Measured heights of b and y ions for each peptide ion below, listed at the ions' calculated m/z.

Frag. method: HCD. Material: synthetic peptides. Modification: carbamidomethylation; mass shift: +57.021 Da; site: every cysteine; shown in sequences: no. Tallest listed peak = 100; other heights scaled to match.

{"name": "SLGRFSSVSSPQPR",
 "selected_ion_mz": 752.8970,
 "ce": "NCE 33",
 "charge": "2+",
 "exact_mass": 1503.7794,
 "m_z": [175.1190, 201.1234, 258.1448, 272.1717, 735.3784, 834.4468, 921.4789, 1105.5636],
 "rel_int": [26, 6, 3, 100, 12, 7, 13, 14],
 "label": ["y1", "b2", "b3", "y2", "b7", "b8", "b9", "b11"]}

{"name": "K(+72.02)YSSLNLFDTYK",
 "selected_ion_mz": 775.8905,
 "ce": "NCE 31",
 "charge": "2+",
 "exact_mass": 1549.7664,
 "m_z": [147.1128, 310.1761, 364.1867, 383.1925, 411.2238, 451.2187, 513.2687, 526.2507, 673.3192, 786.4033, 900.4462, 1013.5302, 1025.5303, 1100.5623, 1140.5571, 1187.5942, 1241.6049, 1350.6576, 1404.6682],
 "rel_int": [36, 22, 86, 6, 49, 55, 4, 36, 46, 26, 43, 28, 6, 33, 3, 100, 3, 28, 1],
 "label": ["y1", "y2", "b2", "b6 2+", "y3", "b3", "b8 2+", "y4", "y5", "y6", "y7", "y8", "b8", "y9", "b9", "y10", "b10", "y11", "b11"]}

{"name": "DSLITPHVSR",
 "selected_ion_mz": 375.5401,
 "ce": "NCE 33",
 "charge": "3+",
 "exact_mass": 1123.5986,
 "m_z": [175.1190, 203.0663, 249.6428, 262.1510, 298.1692, 348.6930, 361.2194, 498.2783, 595.3311, 696.3787, 809.4628],
 "rel_int": [58, 15, 98, 21, 85, 15, 48, 47, 100, 31, 7],
 "label": ["y1", "b2", "y4 2+", "y2", "y5 2+", "y6 2+", "y3", "y4", "y5", "y6", "y7"]}

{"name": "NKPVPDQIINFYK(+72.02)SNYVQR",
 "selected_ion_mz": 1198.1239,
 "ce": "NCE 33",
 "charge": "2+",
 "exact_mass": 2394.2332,
 "m_z": [175.1190, 243.1452, 303.1775, 340.1979, 402.2459, 439.2664, 565.3093, 651.3461, 679.3522, 766.3842, 779.4046, 966.5003, 1129.5636, 1276.6321, 1390.6750, 1503.7590, 1616.8431, 1744.9017, 1956.9814],
 "rel_int": [100, 28, 19, 13, 8, 26, 8, 10, 17, 33, 7, 34, 34, 29, 52, 45, 11, 15, 28],
 "label": ["y1", "b2", "y2", "b3", "y3", "b4", "y4", "b6", "y5", "y6", "b7", "y7", "y8", "y9", "y10", "y11", "y12", "y13", "y15"]}

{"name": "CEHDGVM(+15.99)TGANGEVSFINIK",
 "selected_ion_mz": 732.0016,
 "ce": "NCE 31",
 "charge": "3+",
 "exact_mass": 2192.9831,
 "m_z": [147.1128, 244.1656, 260.1969, 290.0805, 374.2398, 487.3239, 502.1840, 503.7820, 560.8035, 594.7241, 596.3220, 599.1879, 623.2348, 634.3923, 721.4243, 780.8063, 820.4927, 845.2916, 949.5353, 952.9622, 1003.3608, 1006.5568, 1120.5997, 1191.6368, 1245.4623, 1248.6583, 1349.7059, 1652.8312],
 "rel_int": [31, 1, 24, 2, 45, 33, 6, 1, 2, 2, 2, 11, 9, 30, 100, 6, 75, 1, 19, 1, 9, 41, 28, 8, 7, 7, 3, 1],
 "label": ["y1", "y4 2+", "y2", "b2", "y3", "y4", "b9 2+", "y9 2+", "y10 2+", "b11 2+", "y11 2+", "b5", "b12 2+", "y5", "y6", "b15 2+", "y7", "b7", "y8", "y18 2+", "b9", "y9", "y10", "y11", "b12", "y12", "y13", "y16"]}